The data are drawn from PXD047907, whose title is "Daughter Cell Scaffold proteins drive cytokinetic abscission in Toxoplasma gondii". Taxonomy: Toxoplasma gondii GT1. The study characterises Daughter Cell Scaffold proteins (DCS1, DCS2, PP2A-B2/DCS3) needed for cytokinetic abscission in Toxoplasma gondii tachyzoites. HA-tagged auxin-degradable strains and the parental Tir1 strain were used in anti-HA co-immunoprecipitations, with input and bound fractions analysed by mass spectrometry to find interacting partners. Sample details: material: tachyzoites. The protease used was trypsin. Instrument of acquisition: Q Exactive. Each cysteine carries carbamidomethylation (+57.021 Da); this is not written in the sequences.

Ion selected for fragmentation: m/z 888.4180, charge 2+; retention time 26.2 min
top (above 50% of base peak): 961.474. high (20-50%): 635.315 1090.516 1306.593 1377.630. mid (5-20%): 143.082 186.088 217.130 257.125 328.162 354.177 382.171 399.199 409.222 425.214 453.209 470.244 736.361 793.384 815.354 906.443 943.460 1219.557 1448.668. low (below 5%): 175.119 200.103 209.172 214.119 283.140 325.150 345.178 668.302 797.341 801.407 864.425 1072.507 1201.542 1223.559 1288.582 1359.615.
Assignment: AAGQAASEEPAGTPESFR [99%]
Modified residues: none
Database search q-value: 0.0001
Protein match: Nucleosome assembly protein (Nap) protein (TGGT1_244110, S7UG11)
Residues: 534-551
Neutral mass: 1774.821 Da
Stretches of unproven order: P14-E15, S16-F17
Fragment ions: 175.12: y1 +R | 409.22: y3 +SF | 635.32: y5 +PE | 736.36: y6 +T | 793.38: y7 +G | 864.43: y8 +A | 961.47: y9 +P | 1090.52: y10 +E | 1219.56: y11 +E | 1306.59: y12 +S | 1377.63: y13 +A | 1448.67: y14 +A | 143.08: b2 +AA | 200.10: b3 +G | 328.16: b4 +Q | 399.20: b5 +A | 815.35: b9 | 943.46: y9-18 | 1072.51: y10-18 | 1201.54: y11-18 | 1288.58: y12-18 | 1359.62: y13-18 | 382.17: b5-17 | 453.21: b6-17 | 668.30: b8-18 | 797.34: b9-18 | 186.09: internal-GQ | 257.13: internal-AGQ